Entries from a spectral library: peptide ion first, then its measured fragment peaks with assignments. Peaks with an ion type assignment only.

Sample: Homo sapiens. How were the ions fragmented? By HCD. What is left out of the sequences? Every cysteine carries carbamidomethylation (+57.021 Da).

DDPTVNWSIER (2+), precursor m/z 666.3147
102.055 / 3 [imm. E]; 159.091 / 6 [imm. W]; 171.112 / 22 [int. PT-CO]; 175.119 / 22 [y(1)]
181.097 / 25 [int. PT-H2O]; 199.107 / 31 [int. PT]; 201.124 / 11 [int. TV]; 203.067 / 9 [a(2)]
215.139 / 18 [int. IE-CO]; 231.061 / 10 [b(2)]; 243.133 / 11 [int. IE]; 328.114 / 6 [b(3)]
411.151 / 22 [b(4)-H2O]; 412.218 / 3 [int. PTVN]; 429.160 / 7 [b(4)]; 504.280 / 26 [y(4)]
510.219 / 10 [b(5)-H2O]; 542.776 / 11 [y(9)-NH3^2+]; 551.288 / 71 [y(9)^2+]; 690.354 / 26 [y(5)]
787.374 / 8 [y(6)-NH3]; 804.399 / 100 [y(6)]; 903.469 / 50 [y(7)]; 1004.515 / 31 [y(8)]
1101.565 / 19 [y(9)]
Probability: 99%

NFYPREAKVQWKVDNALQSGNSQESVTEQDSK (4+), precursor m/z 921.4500
147.113 / 9 [y(1)]; 234.145 / 28 [y(2)]; 299.172 / 9 [int. NAL]; 301.114 / 19 [int. DNA]
329.145 / 20 [int. VDN]; 349.172 / 22 [y(3)]; 400.183 / 43 [int. VDNA]; 414.198 / 22 [int. DNAL]
477.230 / 29 [y(4)]; 606.273 / 24 [y(5)]; 707.320 / 69 [y(6)]; 806.394 / 18 [y(7)]
812.357 / 9 [y(15)^2+]; 893.421 / 32 [y(8)]; 1022.466 / 21 [y(9)]; 1059.480 / 12 [y(20)-H2O^2+]
1059.979 / 33 [y(20)-NH3^2+]; 1068.488 / 100 [y(20)^2+]; 1237.555 / 22 [y(11)]; 1351.605 / 10 [y(12)]
1408.618 / 33 [y(13)]; 1478.633 / 10 [y(14)-NH3]; 1495.651 / 69 [y(14)]; 1606.687 / 20 [y(15)-NH3]
1623.710 / 33 [y(15)]; 1736.794 / 11 [y(16)]
Probability: 99%

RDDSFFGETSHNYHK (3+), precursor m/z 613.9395
129.103 / 43 [y(1)-H2O]; 130.087 / 25 [y(1)-NH3]; 136.076 / 12 [imm. Y]; 147.113 / 36 [y(1)]
284.173 / 10 [y(2)]; 387.163 / 28 [b(3)]; 474.193 / 29 [b(4)]; 561.282 / 26 [y(4)]
603.253 / 9 [b(5)-H2O]; 607.937 / 31 [precursor-H2O^3+]; 608.270 / 46 [precursor-NH3^3+]; 621.262 / 100 [b(5)]
631.271 / 9 [b(11)-H2O^2+]; 640.266 / 11 [b(11)^2+]; 697.292 / 42 [b(12)^2+]; 698.328 / 33 [y(5)]
768.335 / 47 [b(6)]; 778.819 / 25 [b(13)^2+]; 785.371 / 15 [y(6)]; 825.351 / 36 [b(7)]
886.414 / 25 [y(7)]; 954.393 / 37 [b(8)]; 997.443 / 10 [y(8)-H2O]; 1055.453 / 10 [b(9)]
1072.491 / 32 [y(9)]; 1142.477 / 13 [b(10)]
Probability: 99%

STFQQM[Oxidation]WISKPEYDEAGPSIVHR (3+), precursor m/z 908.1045
110.071 / 7 [imm. H]; 120.081 / 62 [imm. F]; 136.076 / 7 [imm. Y]; 159.092 / 23 [imm. W]
161.092 / 18 [a(2)]; 175.119 / 34 [y(1)]; 189.087 / 16 [b(2)]; 198.124 / 7 [int. SK-H2O]
199.108 / 15 [int. PE-CO]; 216.134 / 28 [int. SK]; 227.103 / 24 [int. PE]; 257.125 / 9 [int. QQ]
276.102 / 10 [int. QM[Oxidation]]; 276.134 / 28 [int. FQ]; 312.178 / 18 [y(2)]; 318.145 / 22 [b(3)-H2O]
334.123 / 8 [int. M[Oxidation]W]; 354.712 / 11 [y(6)^2+]; 383.223 / 8 [y(7)^2+]; 390.167 / 10 [int. PEY]
404.195 / 9 [int. FQQ]; 411.247 / 19 [y(3)]; 447.208 / 19 [int. M[Oxidation]WI]; 464.212 / 14 [b(4)]
505.193 / 20 [int. PEYD]; 611.365 / 10 [y(5)]; 634.239 / 10 [int. PEYDE]; 708.414 / 42 [y(6)]
735.357 / 25 [y(13)^2+]; 739.314 / 9 [b(6)]; 765.437 / 81 [y(7)]; 799.403 / 17 [y(14)^2+]
836.475 / 53 [y(8)]; 842.918 / 17 [y(15)^2+]; 899.468 / 11 [y(16)^2+]; 947.515 / 8 [y(9)-H2O]
965.514 / 29 [y(9)]; 992.512 / 8 [y(17)^2+]; 1066.035 / 8 [y(18)^2+]; 1080.546 / 30 [y(10)]
1243.607 / 29 [y(11)]; 1372.670 / 10 [y(12)]; 1469.704 / 100 [y(13)]; 1597.824 / 7 [y(14)]
1684.836 / 20 [y(15)]
Probability: 99%